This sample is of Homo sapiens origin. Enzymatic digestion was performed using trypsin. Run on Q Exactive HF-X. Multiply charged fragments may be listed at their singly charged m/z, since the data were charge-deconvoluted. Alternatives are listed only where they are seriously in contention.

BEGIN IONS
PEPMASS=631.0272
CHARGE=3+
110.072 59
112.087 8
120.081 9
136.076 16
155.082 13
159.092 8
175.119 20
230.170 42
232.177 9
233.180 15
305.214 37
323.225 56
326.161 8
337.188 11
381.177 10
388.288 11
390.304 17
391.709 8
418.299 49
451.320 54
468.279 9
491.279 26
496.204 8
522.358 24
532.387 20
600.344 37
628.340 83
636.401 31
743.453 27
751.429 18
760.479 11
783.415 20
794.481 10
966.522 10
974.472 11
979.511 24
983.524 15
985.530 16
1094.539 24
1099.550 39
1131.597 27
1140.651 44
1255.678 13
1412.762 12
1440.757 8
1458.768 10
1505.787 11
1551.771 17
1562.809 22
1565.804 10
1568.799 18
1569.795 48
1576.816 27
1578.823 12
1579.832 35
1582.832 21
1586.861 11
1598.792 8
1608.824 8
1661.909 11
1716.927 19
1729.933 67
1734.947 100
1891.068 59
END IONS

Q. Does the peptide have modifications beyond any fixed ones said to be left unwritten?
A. Yes (a TMTpro tag on the N-terminus and a TMTpro tag on K12).

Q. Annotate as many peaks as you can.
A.
| m/z | ion |
|---|---|
| 112.087 | immonium R-NH3 |
| 159.092 | immonium W |
| 305.214 | intact tag |
| 381.177 | int. PPAD |
| 390.304 | a1+ |
| 418.299 | b1+ |
| 451.320 | y1+ |
| 496.204 | int. PPADD |
| 522.358 | y2+ |
| 628.340 | b8++ |
| 636.401 | y4+ |
| 743.453 | b3-NH3+ |
| 751.429 | y5+ |
| 760.479 | b3+ |
| 1131.597 | y9+ |
| 1140.651 | b7+ |
| 1255.678 | b8+ |
| 1412.762 | a11+ |
| 1440.757 | b11+ |
| 1891.068 | parent+ |

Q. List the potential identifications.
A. [TMTpro]-LWRPPADDGGAK[TMTpro] [0.99]